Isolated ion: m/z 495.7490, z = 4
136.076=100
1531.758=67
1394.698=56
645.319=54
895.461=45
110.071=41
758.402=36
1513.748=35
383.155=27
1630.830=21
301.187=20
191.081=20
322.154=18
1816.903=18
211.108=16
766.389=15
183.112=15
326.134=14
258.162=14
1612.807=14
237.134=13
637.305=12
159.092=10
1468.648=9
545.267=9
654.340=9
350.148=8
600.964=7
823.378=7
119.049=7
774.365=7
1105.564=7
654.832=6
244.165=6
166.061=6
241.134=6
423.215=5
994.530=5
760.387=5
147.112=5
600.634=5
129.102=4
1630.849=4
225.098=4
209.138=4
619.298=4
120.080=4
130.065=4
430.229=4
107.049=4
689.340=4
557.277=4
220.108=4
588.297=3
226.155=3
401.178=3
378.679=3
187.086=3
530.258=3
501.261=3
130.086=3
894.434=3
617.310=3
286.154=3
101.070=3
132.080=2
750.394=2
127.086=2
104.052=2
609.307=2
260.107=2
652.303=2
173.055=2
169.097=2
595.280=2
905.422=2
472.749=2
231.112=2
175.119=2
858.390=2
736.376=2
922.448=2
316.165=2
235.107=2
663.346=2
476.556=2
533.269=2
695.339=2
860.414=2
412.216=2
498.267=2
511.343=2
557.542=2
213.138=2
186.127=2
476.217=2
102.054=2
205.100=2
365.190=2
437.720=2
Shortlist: {"YWVHSGQQVHLGSAEGPK": 0.99}
Molecular formula: C89H130N26O26; Share of listed intensity explained: 71%; Measured neutral mass: 1978.967 Da; Residues the ladder does not order: G6-Q7
Matched peaks:
147.11 y1
244.17 y2
301.19 y3
430.23 y4
501.26 y5
588.30 y6
645.32 y7
758.40 y8
895.46 y9
994.53 y10
654.34 y13^2+
1394.70 y14
1531.76 y15
766.39 y15^2+
1630.83 y16
1816.90 y17
350.15 b2
858.39 b7
129.10 y1-H2O
130.09 y1-NH3
226.16 y2-H2O
412.22 y4-H2O
1105.56 y11-NH3
617.31 y12-NH3^2+
689.34 y14-NH3^2+
1513.75 y15-H2O
1612.81 y16-H2O
322.15 a2
209.14 internal VH-CO
225.10 internal HS
237.13 internal VH
258.16 internal WV-CO
286.15 internal WV
365.19 internal QVH
401.18 internal SGQQ
423.22 internal WVH
101.07 Imm-Q
102.05 Imm-E
110.07 Imm-H
136.08 Imm-Y
159.09 Imm-W

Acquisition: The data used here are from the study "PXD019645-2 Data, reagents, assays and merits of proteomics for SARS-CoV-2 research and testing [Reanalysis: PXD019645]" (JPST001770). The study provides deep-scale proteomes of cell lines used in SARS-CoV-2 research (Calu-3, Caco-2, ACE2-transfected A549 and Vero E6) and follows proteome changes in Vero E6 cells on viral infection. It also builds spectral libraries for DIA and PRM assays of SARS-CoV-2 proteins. The digestion used trypsin. Mass spectrometer: Orbitrap Fusion Lumos.